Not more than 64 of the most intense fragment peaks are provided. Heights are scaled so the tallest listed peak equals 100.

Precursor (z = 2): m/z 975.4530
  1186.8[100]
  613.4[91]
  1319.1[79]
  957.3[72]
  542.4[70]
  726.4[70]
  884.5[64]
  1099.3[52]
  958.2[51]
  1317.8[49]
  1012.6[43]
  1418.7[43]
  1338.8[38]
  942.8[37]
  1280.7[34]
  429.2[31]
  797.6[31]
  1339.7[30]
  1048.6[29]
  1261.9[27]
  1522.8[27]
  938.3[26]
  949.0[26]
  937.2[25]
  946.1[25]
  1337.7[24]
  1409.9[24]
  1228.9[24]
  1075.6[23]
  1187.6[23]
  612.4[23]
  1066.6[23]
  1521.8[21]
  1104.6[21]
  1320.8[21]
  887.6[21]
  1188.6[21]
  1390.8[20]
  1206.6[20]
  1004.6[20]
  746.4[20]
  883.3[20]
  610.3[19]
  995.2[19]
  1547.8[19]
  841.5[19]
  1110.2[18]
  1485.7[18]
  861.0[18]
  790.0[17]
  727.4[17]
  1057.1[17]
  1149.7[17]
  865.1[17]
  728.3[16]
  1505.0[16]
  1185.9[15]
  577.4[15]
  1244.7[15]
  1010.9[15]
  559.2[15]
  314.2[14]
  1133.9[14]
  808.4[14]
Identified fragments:
m/z 314.2: y2
m/z 429.2: y3
m/z 542.4: y4
m/z 613.4: y5
m/z 726.4: y6
m/z 797.6: y7
m/z 884.5: y8
m/z 1012.6: y9
m/z 1099.3: y10
m/z 1186.8: y11
m/z 1317.8: y12
m/z 1418.7: y13
m/z 1547.8: y14
m/z 938.3: b9
m/z 1066.6: b10
m/z 1337.7: b13
m/z 1521.8: b15
m/z 746.4: b7-H2O
m/z 1048.6: b10-H2O
m/z 1206.6: b12-H2O
m/z 1390.8: b14-H2O
m/z 727.4: y6 13C
m/z 1187.6: y11 13C
Rank 1: TSDVETMSSQSALALDER(+10.01), probability 99%
Elemental formula: C71[13C]6H130N18[15N]4O34S | Cleavages seen: 13 of 17 | Source protein: Microtubule-associated protein 1B (Map1b, P14873)

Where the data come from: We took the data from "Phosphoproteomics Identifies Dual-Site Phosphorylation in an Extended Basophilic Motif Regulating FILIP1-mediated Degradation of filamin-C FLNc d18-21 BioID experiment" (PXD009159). In terms of species, the sample is from Mus musculus. The study asks which proteins lie close to the filamin-C (FLNc) Ig-like domains 18-21, including its unique insert, in contracting mouse myotubes, using quantitative BioID. SILAC-labelled C2 myotubes expressing BirA* alone, BirA*-FLNc d18-21 with biotin, or BirA*-FLNc d18-21 without biotin were mixed 1:1:1 before streptavidin pull-down. Proteins were cut into peptides with trypsin. Instrument of acquisition: LTQ Orbitrap Elite. Expect fragment mass errors of up to 0.5 m/z.